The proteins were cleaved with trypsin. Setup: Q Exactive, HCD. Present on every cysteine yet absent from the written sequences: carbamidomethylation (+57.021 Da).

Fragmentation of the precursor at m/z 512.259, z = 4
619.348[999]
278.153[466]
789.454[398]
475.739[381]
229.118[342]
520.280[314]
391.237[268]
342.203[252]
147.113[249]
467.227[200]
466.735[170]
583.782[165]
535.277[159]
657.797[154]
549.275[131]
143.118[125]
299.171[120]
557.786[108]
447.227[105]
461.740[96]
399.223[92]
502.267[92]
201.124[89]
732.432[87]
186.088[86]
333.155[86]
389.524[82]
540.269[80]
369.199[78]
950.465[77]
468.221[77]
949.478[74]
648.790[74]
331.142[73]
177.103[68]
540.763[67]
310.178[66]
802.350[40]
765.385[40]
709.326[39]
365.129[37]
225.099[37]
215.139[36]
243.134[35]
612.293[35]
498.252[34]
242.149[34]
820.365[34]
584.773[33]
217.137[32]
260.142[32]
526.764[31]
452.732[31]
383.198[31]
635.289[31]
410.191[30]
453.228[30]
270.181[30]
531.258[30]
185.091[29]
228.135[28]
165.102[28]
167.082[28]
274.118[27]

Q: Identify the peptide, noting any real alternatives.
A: HSKDPSIQGFCGIVEIMK
Probability correct: 99%
Not ruled out: none found

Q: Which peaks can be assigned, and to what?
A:
147.113 → y1
167.082 → internal-PS-H2O
177.103 → b3++
185.091 → internal-PS
186.088 → internal-QG
201.124 → internal-SI
215.139 → internal-EI-CO
225.099 → b2
229.118 → internal-VE
242.149 → internal-IQ
243.134 → internal-EI
260.142 → y2-H2O
270.181 → internal-GIV
278.153 → y2
299.171 → internal-IQG
310.178 → y5++
331.142 → internal-CGI
333.155 → internal-QGF
342.203 → internal-IVE
365.129 → internal-GFC
383.198 → b7++
391.237 → y3
399.223 → internal-GIVE
447.227 → b8++
466.735 → b9-H2O++
467.227 → b9-NH3++
468.221 → b4
475.739 → b9++
502.267 → y4-H2O
520.280 → y4
540.269 → b10-H2O++
540.763 → b10-NH3++
549.275 → b10++
619.348 → y5
648.790 → b12-H2O++
657.797 → b12++
732.432 → y6
765.385 → b7
789.454 → y7
949.478 → y8
950.465 → b9

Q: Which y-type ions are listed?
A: y1, y2, y3, y4, y5, y6, y7 and y8.

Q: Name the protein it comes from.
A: Vitellogenin (NEMVEDRAFT_v1g205229, A7S177), residues 1024 to 1041.